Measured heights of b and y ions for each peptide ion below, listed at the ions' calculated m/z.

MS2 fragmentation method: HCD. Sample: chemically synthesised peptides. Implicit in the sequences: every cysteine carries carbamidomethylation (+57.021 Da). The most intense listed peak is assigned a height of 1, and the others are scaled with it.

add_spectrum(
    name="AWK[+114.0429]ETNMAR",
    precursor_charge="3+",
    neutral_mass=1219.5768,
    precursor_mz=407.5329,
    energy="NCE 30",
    m_z=np.array([175.119,189.102,246.123,246.156,258.124,377.197,482.237,491.239,500.262,592.287,629.304,721.330,730.352,844.395,963.468]),
    I=np.array([0.51,0.02,0.03,0.84,0.39,1.00,0.22,0.87,0.15,0.85,0.04,0.69,0.03,0.03,0.04]),
    ion=["y1","y3 2+","y4 2+","y2","b2","y3","y7 2+","y4","b3","y5","b4","y6","b5","b6","y7"]
)

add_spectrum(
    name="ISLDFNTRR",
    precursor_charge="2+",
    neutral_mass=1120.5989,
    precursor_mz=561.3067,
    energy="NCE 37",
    m_z=np.array([175.119,201.123,273.659,314.207,331.220,347.193,404.707,429.234,432.268,461.249,504.765,546.311,693.379,791.393,808.406,921.490,947.495,1008.522]),
    I=np.array([0.38,0.26,0.02,0.02,0.02,1.00,0.07,0.04,0.02,0.13,0.35,0.05,0.06,0.22,0.06,0.03,0.05,0.05]),
    ion=["y1","b2","y4 2+","b3","y2","y5 2+","y6 2+","b4","y3","y7 2+","y8 2+","y4","y5","b7","y6","y7","b8","y8"]
)

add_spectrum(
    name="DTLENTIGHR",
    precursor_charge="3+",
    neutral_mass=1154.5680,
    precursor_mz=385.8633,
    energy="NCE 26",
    m_z=np.array([175.119,185.103,217.082,241.645,292.169,312.178,330.166,349.191,369.199,413.712,459.209,470.254,482.283,520.778,573.251,583.331,674.299,697.374,826.417]),
    I=np.array([0.17,0.03,0.20,0.02,0.03,0.04,0.01,0.11,1.00,0.19,0.02,0.24,0.30,0.01,0.01,0.18,0.03,0.38,0.13]),
    ion=["y1","y3 2+","b2","y4 2+","y5 2+","y2","b3","y6 2+","y3","y7 2+","b4","y8 2+","y4","y9 2+","b5","y5","b6","y6","y7"]
)

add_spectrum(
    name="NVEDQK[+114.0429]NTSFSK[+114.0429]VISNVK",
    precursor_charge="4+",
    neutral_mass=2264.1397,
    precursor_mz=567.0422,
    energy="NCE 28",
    m_z=np.array([147.113,214.119,246.181,280.674,343.161,360.224,447.256,451.277,494.793,560.340,603.327,611.843,641.669,659.409,662.367,684.683,717.706,719.388,840.457,988.579,1135.647]),
    I=np.array([0.36,0.52,0.09,0.04,0.10,0.09,0.72,0.16,0.28,1.00,0.11,0.26,0.13,0.73,0.24,0.22,0.13,0.39,0.12,0.21,0.07]),
    ion=["y1","b2","y2","y5 2+","b3","y3","y4","y7 2+","y8 2+","y5","y14 3+","y10 2+","y15 3+","y6","y11 2+","y16 3+","y17 3+","y12 2+","y13 2+","y8","y9"]
)

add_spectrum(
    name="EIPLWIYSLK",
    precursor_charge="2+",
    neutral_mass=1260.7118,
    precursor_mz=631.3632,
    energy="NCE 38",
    m_z=np.array([147.113,243.134,260.197,340.187,347.229,510.292,623.376,809.456,922.540,1019.592]),
    I=np.array([0.21,0.12,0.17,0.02,0.39,1.00,0.47,0.97,0.37,0.29]),
    ion=["y1","b2","y2","b3","y3","y4","y5","y6","y7","y8"]
)

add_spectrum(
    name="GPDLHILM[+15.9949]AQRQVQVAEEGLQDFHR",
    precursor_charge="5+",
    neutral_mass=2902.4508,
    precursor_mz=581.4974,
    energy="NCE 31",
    m_z=np.array([155.081,156.593,175.119,230.127,270.108,287.640,312.178,351.670,373.713,383.193,408.212,436.722,447.231,459.246,459.575,492.598,501.244,520.251,535.284,565.765,568.307,574.273,601.283,624.830,633.336,650.818,671.008,688.859,702.332,738.393,746.420,757.715,802.422,815.416,851.956,872.437,887.475,951.996,964.492,1001.480,1016.518,1130.522,1201.560]),
    I=np.array([0.35,0.05,0.51,0.08,0.15,0.02,0.24,0.12,0.05,0.08,0.10,0.23,0.07,0.47,0.20,0.05,0.29,0.20,0.22,0.27,0.10,0.80,0.43,0.09,0.34,0.18,0.07,0.47,1.00,0.63,0.09,0.04,0.86,0.24,0.26,0.45,0.13,0.09,0.11,0.18,0.05,0.11,0.09]),
    ion=["b2","y2 2+","y1","y3 2+","b3","y4 2+","y2","y5 2+","b7 2+","b4","y6 2+","y7 2+","b8 2+","y3","b12 3+","b13 3+","y8 2+","b5","b14 3+","y9 2+","b15 3+","y4","y10 2+","b11 2+","b6","y11 2+","y17 3+","b12 2+","y5","b13 2+","b7","y19 3+","b14 2+","y6","b15 2+","y7","b16 2+","b17 2+","b9","y8","b18 2+","y9","y10"]
)

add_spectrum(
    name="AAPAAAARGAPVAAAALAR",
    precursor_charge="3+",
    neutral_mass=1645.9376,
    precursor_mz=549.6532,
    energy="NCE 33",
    m_z=np.array([143.081,175.119,240.134,246.156,251.161,311.171,359.240,382.208,404.725,420.259,430.277,501.314,502.785,538.304,562.338,572.352,573.823,597.857,633.375,643.389,668.894,704.413,737.405,742.457,752.939,808.442,839.510,967.568,1004.564]),
    I=np.array([0.12,0.06,0.12,0.03,0.01,0.05,0.08,0.23,0.01,0.07,0.24,0.31,0.13,0.08,0.01,0.32,0.03,0.10,0.31,0.42,1.00,0.95,0.02,0.07,0.73,0.08,0.11,0.03,0.03]),
    ion=["b2","y1","b3","y2","y5 2+","b4","y3","b5","b10 2+","y9 2+","y4","y5","b12 2+","b13 2+","y12 2+","y6","b14 2+","y13 2+","y14 2+","y7","y15 2+","y16 2+","b9","y8","y17 2+","b10","y9","y11","b12"]
)

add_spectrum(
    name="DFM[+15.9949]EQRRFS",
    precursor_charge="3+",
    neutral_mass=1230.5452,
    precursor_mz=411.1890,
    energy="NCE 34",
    m_z=np.array([106.050,253.118,263.103,283.164,347.193,409.219,411.714,485.232,490.224,558.766,563.759]),
    I=np.array([0.12,0.04,0.05,0.04,0.66,0.05,0.79,1.00,0.04,0.11,0.27]),
    ion=["y1","y2","b2","y4 2+","y5 2+","y3","y6 2+","y7 2+","b7 2+","y8 2+","b8 2+"]
)

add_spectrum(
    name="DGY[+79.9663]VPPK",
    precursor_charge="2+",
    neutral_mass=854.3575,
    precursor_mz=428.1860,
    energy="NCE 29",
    m_z=np.array([147.113,173.056,244.166,341.218,416.085,440.287,515.154,683.316,740.338]),
    I=np.array([0.07,0.06,0.33,1.00,0.38,0.12,0.11,0.05,0.05]),
    ion=["y1","b2","y2","y3","b3","y4","b4","y5","y6"]
)

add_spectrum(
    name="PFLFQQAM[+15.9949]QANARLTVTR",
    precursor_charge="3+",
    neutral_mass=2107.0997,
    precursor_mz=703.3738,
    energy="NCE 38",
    m_z=np.array([175.119,245.128,276.167,358.213,375.235,465.778,476.283,501.296,505.281,565.325,589.367,638.843,674.362,738.391,802.420,875.954,932.497,1001.585,1006.031,1129.644]),
    I=np.array([0.33,1.00,0.05,0.29,0.06,0.03,0.06,0.06,0.03,0.14,0.07,0.04,0.06,0.11,0.09,0.13,0.06,0.02,0.03,0.02]),
    ion=["y1","b2","y2","b3","y3","y8 2+","y4","y9 2+","b4","y10 2+","y5","y11 2+","y12 2+","y13 2+","y14 2+","y15 2+","y16 2+","y9","y17 2+","y10"]
)

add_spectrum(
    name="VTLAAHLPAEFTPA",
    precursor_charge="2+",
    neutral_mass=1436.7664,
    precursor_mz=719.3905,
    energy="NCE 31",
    m_z=np.array([187.108,201.123,288.155,385.245,502.282,593.341,626.340,706.425,874.515,1003.557,1150.625,1251.673]),
    I=np.array([1.00,0.03,0.07,0.01,0.02,0.15,0.01,0.35,0.03,0.10,0.07,0.08]),
    ion=["y2","b2","y3","b4","b10 2+","b6","b12 2+","b7","b9","b10","b11","b12"]
)

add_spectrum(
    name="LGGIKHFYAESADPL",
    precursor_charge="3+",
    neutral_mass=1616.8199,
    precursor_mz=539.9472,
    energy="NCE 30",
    m_z=np.array([132.102,171.113,228.134,229.155,341.218,344.182,377.224,458.756,469.313,494.274,502.251,558.795,602.311,606.372,637.830,639.312,695.344,695.854,743.870,753.441,916.504,987.541,1116.584]),
    I=np.array([0.03,0.03,0.03,1.00,0.02,0.03,0.02,0.05,0.01,0.10,0.01,0.16,0.16,0.02,0.08,0.03,0.55,0.42,0.01,0.07,0.07,0.05,0.02]),
    ion=["y1","b2","b3","y2","b4","y3","b7 2+","b8 2+","b5","b9 2+","y5","b10 2+","b11 2+","b6","b12 2+","y11 2+","b13 2+","y12 2+","b14 2+","b7","b8","b9","b10"]
)